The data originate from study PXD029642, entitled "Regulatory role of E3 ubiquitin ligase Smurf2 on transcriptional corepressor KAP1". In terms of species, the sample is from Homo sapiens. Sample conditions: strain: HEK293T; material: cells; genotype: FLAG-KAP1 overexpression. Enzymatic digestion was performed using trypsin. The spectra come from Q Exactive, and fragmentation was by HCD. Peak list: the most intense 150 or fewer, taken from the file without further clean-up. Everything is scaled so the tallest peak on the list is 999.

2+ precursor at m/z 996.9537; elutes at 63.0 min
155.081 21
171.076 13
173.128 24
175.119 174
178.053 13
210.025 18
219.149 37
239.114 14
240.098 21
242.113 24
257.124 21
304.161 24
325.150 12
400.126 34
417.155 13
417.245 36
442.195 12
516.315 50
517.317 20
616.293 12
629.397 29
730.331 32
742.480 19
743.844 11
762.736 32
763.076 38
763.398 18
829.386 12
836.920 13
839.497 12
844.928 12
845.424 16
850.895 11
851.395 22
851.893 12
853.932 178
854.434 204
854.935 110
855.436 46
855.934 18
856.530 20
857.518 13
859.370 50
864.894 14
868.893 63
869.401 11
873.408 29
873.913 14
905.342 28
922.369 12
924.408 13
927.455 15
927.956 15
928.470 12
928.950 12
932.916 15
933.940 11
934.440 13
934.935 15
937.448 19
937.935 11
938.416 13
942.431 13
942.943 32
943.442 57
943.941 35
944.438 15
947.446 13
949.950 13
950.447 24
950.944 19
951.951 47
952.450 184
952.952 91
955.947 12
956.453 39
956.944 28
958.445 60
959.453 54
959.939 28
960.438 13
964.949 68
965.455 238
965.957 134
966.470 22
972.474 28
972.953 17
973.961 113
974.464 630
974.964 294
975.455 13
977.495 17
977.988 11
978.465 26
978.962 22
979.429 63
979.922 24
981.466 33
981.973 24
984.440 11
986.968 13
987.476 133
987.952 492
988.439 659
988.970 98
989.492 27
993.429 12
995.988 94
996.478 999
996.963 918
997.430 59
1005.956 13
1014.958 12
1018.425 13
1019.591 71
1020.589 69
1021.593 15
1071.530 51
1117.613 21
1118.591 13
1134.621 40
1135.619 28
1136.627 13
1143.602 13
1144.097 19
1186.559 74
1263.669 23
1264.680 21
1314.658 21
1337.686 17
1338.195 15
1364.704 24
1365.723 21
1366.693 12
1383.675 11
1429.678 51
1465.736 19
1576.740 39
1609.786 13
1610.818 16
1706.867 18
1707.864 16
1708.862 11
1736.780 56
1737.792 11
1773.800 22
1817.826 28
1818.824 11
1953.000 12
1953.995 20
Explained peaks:
mz,ion
175.119,y1
616.293,y4
730.331,y5
859.370,y6
958.445,y7
1071.530,y8
1186.559,y9
1314.658,y10
1429.678,y11
1576.740,y12
1736.780,y13
868.893,y13++
932.916,y14++
257.124,b2
417.155,b3
922.369,b7
924.408,y14-NH3++
239.114,b2-H2O
240.098,b2-NH3
400.126,b3-NH3
905.342,b7-NH3
1018.425,b8-NH3
987.952,prec-H2O++
988.439,prec-NH3++
869.401,y13++ iso1
959.453,y7 iso1
1737.792,y13 iso1
What it could be:
1) QQC[+57.0215]FS[+27.9949]KDIVENYFMR [0.90]
Mods: carbamidomethylation on C3 and formylation on S5 | Chemical formula: C87H129N23O27S2 | Theoretical neutral mass: 1991.8870 Da | Bond coverage: 12 of 14 | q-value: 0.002 | Protein match: Transcription intermediary factor 1-beta (TRIM28, Q13263) | Location: 122-136 | Taxon: Homo sapiens | Measured neutral mass: 1991.893 Da | Stretches of unproven order: Y12-M14